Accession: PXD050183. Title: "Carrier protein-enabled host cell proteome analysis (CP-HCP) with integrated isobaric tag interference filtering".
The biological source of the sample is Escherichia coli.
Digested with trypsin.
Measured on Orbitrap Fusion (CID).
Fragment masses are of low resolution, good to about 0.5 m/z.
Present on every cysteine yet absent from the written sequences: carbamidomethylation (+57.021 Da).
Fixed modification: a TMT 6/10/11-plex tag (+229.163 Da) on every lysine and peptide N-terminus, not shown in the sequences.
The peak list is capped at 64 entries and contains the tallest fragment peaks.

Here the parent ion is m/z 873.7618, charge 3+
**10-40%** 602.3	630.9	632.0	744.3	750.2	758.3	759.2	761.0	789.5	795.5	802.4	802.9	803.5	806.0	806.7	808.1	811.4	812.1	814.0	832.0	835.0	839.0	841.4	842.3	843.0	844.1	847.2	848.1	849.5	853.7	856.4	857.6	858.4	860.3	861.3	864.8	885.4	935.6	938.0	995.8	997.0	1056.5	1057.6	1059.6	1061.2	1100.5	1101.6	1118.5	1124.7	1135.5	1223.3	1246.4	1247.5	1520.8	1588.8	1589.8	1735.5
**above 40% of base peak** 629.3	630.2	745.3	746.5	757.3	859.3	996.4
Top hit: TGDEIPDVGEDYTLQQPEDIR
Estimated probability: 90%
Elemental formula: C109[13C]4H176N27[15N]O43
Calculated mass: 2618.2551 Da
Matched intensity: 36%
Cleavages seen: 9 of 20
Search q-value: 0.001
Order taken from the database: T1-I5, P6-D7, G9-Y12, P17-I20
Explained peaks: 629.3 -> y5; 630.2 -> y5 13C; 745.3 -> b5; 757.3 -> y6; 758.3 -> y6 13C; 761.0 -> b12++; 802.4 -> b13-H2O++; 811.4 -> b13++; 832.0 -> y14++; 885.4 -> y7; 938.0 -> y16++; 996.4 -> b16++; 1056.5 -> b8; 1223.3 -> b20++; 1520.8 -> b12